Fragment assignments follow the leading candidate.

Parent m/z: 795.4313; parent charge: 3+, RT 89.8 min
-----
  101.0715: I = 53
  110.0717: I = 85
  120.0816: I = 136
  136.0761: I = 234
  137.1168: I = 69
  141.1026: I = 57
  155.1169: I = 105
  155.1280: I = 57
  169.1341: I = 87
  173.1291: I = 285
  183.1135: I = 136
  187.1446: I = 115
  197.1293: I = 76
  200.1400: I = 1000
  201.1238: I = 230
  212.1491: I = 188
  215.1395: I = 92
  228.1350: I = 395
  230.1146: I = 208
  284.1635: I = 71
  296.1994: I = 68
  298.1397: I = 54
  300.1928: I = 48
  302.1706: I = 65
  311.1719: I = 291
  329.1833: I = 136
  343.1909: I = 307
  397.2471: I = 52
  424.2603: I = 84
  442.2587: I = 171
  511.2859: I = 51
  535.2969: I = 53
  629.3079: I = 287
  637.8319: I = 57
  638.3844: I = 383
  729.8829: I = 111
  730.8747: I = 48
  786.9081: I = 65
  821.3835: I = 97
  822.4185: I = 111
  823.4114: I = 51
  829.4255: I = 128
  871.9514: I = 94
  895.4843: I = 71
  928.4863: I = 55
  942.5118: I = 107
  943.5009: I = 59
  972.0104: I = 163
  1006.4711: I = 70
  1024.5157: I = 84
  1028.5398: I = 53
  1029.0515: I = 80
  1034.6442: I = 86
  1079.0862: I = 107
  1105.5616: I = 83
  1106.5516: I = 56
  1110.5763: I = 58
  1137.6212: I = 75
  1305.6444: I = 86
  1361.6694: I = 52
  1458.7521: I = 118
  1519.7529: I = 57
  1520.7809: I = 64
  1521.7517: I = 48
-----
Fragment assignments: 155.1280 y1 +K(+8), 212.1491 y2 +G, 343.1909 y3 +M, 638.3844 y6 +PVV, 895.4843 y9 +AAD, 1024.5157 y10 +E, 1137.6212 y11 +L, 637.8319 y12 2+ +H, 1458.7521 y14 +PS, 729.8829 y14 2+, 786.9081 y15 2+ +N, 822.4185 y16 2+ +A, 871.9514 y17 2+ +V, 928.4863 y18 2+ +L, 1028.5398 y20 2+ +LS, 1079.0862 y21 2+ +T, 228.1350 b2 +NI, 329.1833 b3 +T, 442.2587 b4 +L, 972.0104 b19 2+, 137.1168 y1-H2O, 311.1719 b3-H2O, 424.2603 b4-H2O, 511.2859 b5-H2O, 200.1400 a2, 169.1341 int PV-CO, 173.1291 int LS-CO, 183.1135 int LS-H2O, 187.1446 int IT-CO, 197.1293 int PV, 201.1238 int LS, 215.1395 int IT, 284.1635 int TLS-H2O, 296.1994 int PVV, 300.1928 int SLV, 302.1706 int TLS, 110.0717 immonium H
Candidate: NITLSLVANPSHLEAADPVVMGK(+8) (prob. 0.99)
Formula: C98[13C]6H174N26[15N]2O33S
Mass error: +2.5 ppm
Share of listed intensity explained: 70%
Cleavages seen: 17 of 22
Organism: Homo sapiens
Neutral mass: 2383.272 Da

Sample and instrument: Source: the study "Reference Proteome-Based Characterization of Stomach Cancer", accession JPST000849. The sample under study is from Homo sapiens. The sample: strain: SNU-16; material: cells; health: stomach cancer; fraction: fraction 6. Proteolytic enzyme: trypsin. The peptide ions were fragmented by HCD; the mass spectrometer was Q Exactive.